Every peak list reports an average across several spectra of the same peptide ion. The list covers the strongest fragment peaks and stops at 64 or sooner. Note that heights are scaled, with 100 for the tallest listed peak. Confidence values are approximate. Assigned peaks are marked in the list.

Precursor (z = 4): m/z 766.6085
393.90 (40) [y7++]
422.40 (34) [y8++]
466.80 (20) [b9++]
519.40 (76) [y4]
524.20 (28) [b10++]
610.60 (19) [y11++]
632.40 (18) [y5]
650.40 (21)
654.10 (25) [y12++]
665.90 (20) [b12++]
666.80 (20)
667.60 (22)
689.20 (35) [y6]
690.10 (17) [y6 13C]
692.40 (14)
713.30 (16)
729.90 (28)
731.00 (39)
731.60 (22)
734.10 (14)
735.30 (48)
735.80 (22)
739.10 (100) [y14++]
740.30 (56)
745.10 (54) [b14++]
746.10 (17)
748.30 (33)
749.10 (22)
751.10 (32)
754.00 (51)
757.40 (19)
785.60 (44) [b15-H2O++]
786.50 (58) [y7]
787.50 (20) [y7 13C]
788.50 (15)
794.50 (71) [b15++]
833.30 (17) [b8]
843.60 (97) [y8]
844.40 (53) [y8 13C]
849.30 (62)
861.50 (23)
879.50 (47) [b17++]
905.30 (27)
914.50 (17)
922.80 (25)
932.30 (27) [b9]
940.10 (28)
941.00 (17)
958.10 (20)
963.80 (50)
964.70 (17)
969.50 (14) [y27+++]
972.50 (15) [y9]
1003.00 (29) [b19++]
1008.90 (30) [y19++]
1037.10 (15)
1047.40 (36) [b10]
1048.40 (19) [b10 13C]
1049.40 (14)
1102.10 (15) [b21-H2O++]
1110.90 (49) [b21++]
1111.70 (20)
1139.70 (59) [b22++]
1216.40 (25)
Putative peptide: ASYGHSMVVDPWGTVVASC[+57.0215]SEGPGLC[+57.0215]LAR [secure]
Modified residues: carbamidomethylation on C19 and carbamidomethylation on C26; Formula: C131H203N37O42S3; Matched intensity: 58%; Bond coverage: 16 of 28; Species: Rattus norvegicus; Order taken from the database: A1-S2, Y3-V8, P11-W12, G13-T14, V16-A17, C26-R29

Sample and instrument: Sampled organism(s): Rattus norvegicus. Ions fragmented via CID. Fragments were measured at unit resolution, so match them within 0.5 m/z.